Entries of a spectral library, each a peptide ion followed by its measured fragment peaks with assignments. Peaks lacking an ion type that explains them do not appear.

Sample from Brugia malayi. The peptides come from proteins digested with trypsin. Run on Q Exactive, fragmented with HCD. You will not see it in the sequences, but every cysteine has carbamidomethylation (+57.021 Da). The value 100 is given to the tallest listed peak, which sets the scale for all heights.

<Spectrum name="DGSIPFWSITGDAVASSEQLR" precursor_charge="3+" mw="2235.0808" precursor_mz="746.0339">
<moz>101.071 120.081 158.092 159.091 173.055 175.119 242.076 242.149 260.087 274.103 286.139 355.161 357.176 416.260 518.237 545.303 632.333 719.365 790.403 889.475 932.459 932.968</moz>
<rel_int>10.85 100.00 19.52 56.30 17.47 36.99 30.00 25.93 35.67 10.83 27.69 20.76 13.85 15.77 10.08 11.96 23.18 54.15 89.16 16.06 10.05 12.76</rel_int>
<label>"imm(Q)" "imm(F)" "y1-NH3" "imm(W)" "b2" "y1" "b3-H2O" "int AVA" "b3" "int TGD" "int DAV" "b4-H2O" "int DAVA" "y3" "int PFWS" "y4" "y5" "y6" "y7" "y8" "y17++" "y17++ isotope"</label>
</Spectrum>
Probability: 0.99

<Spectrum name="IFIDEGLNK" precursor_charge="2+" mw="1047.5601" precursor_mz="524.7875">
<moz>102.055 120.081 129.102 130.086 143.118 147.113 169.060 171.112 187.071 201.123 217.082 227.066 228.134 229.118 233.165 243.145 244.129 245.076 261.158 284.088 285.156 302.098 358.160 374.240 376.186 415.181 431.261 468.246 542.293 560.303 658.306 675.330 788.414 935.483</moz>
<rel_int>1.95 100.00 27.81 5.36 5.72 6.60 1.61 3.38 4.27 3.33 6.62 1.37 2.35 6.58 66.89 2.68 9.44 15.73 36.79 1.99 1.39 24.49 1.35 3.66 1.88 6.43 8.00 1.84 3.23 12.43 1.21 23.45 52.00 16.96</rel_int>
<label>"imm(E)" "imm(F)" "y1-H2O" "y1-NH3" "int GL-CO" "y1" "int EG-H2O" "int GL" "int EG" "int ID-CO" "int DE-CO" "int DE-H2O" "int LN" "int ID" "a2" "b2-H2O" "y2-NH3" "int DE" "b2" "int DEG-H2O" "int GLN" "int DEG" "int IDE" "b3" "int FID" "int IDEG" "y4" "y8++" "y5-H2O" "y5" "y6-NH3" "b6" "b7" "y8"</label>
</Spectrum>
Probability: 0.99

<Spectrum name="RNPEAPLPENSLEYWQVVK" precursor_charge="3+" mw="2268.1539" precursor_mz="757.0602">
<moz>101.071 102.055 112.087 129.102 130.086 136.076 147.113 159.092 169.097 173.128 183.149 199.108 201.123 202.082 211.144 227.102 246.181 254.124 271.151 298.137 315.145 333.171 341.145 345.249 350.150 428.177 469.251 473.308 480.221 497.246 540.288 568.283 603.298 659.388 737.869 746.377 750.424 778.419 822.450 951.492 1004.521 1064.578 1265.658</moz>
<rel_int>9.15 7.93 8.28 12.40 21.00 27.83 27.27 35.08 7.52 7.45 8.99 28.98 8.64 8.54 5.92 34.40 13.43 15.66 15.83 7.58 18.40 10.73 26.59 10.14 6.41 10.66 10.88 13.39 8.33 39.50 21.72 67.33 6.99 13.60 9.84 23.84 67.82 100.00 22.28 25.88 8.35 12.37 8.30</rel_int>
<label>"imm(Q)" "imm(E)" "imm(R-NH3)" "y1-H2O" "y1-NH3" "imm(Y)" "y1" "imm(W)" "int AP" "y3++" "int PL-CO" "int PE-CO" "int SL" "int NS" "int PL" "int PE" "y2" "b2-NH3" "b2" "int PEA" "int WQ" "b6++" "int NPE" "y3" "int YW" "int PENS" "a4" "y4" "b4-NH3" "b4" "a5" "b5" "b11++" "y5" "y12-NH3++" "y12++" "a7" "b7" "y6" "y7" "b9" "y8" "y10"</label>
</Spectrum>
Probability: 0.99

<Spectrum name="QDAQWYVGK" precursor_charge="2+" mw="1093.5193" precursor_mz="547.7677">
<moz>101.071 129.102 130.086 136.075 147.112 159.076 159.091 186.123 187.071 187.107 200.102 204.134 216.097 226.081 227.066 244.092 297.118 298.102 303.202 315.128 322.153 350.150 425.176 426.158 466.265 538.760 611.253 612.237 652.343 763.376 774.316 851.435 873.385</moz>
<rel_int>26.73 67.58 40.33 65.67 37.18 9.86 25.05 20.53 6.43 11.65 17.32 100.00 6.01 27.88 13.22 10.71 23.43 17.50 46.22 24.78 14.92 13.11 20.96 14.84 31.84 71.53 8.37 19.23 32.52 10.41 10.33 11.57 5.99</rel_int>
<label>"a1" "y1-H2O" "y1-NH3" "imm(Y)" "y1" "int DA-CO" "imm(W)" "y2-H2O" "int DA" "y2-NH3" "int AQ" "y2" "a2" "b2-H2O" "b2-NH3" "b2" "b3-H2O" "b3-NH3" "y3" "b3" "int WY-CO" "int WY" "b4-H2O" "b4-NH3" "y4" "parent-H2O++" "b5-H2O" "b5-NH3" "y5" "y6-NH3" "b6-H2O" "y7" "b7-H2O"</label>
</Spectrum>
Probability: 0.99